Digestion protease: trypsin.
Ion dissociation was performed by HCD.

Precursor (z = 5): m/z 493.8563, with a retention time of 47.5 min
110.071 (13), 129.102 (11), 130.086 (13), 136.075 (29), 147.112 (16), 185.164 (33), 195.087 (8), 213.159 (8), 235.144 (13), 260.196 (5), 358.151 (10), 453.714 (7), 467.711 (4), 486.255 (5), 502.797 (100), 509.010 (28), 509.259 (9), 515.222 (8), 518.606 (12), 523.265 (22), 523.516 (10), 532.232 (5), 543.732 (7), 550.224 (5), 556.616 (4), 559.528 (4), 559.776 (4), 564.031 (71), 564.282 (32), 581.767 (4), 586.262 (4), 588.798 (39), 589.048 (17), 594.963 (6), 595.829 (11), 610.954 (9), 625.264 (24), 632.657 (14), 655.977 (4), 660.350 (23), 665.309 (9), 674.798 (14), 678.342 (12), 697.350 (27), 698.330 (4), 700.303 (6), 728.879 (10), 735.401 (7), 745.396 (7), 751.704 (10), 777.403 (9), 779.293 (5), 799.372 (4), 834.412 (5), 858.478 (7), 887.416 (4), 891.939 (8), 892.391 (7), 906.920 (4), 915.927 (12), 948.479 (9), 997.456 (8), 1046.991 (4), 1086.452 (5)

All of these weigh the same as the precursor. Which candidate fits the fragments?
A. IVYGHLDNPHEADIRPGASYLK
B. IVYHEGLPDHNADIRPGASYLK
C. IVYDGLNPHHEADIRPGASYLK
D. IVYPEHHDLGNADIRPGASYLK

A.

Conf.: 99%
Interpreted peaks: 110.071 -> immonium H, 129.102 -> y1-H2O, 130.086 -> y1-NH3, 136.075 -> immonium Y, 147.112 -> y1, 185.164 -> a2, 195.087 -> int. GH, 213.159 -> b2, 260.196 -> y2, 358.151 -> int. YGH, 486.255 -> y13+++, 502.797 -> y9++, 518.606 -> y14+++, 550.224 -> int. PHEAD, 556.616 -> y15+++, 594.963 -> y16+++, 595.829 -> y11++, 632.657 -> y17+++, 660.350 -> y12++, 665.309 -> b12-NH3++, 678.342 -> y18+++, 697.350 -> y19+++, 728.879 -> y13++, 735.401 -> y7, 751.704 -> y20+++, 777.403 -> y14++, 891.939 -> y16++, 948.479 -> y17++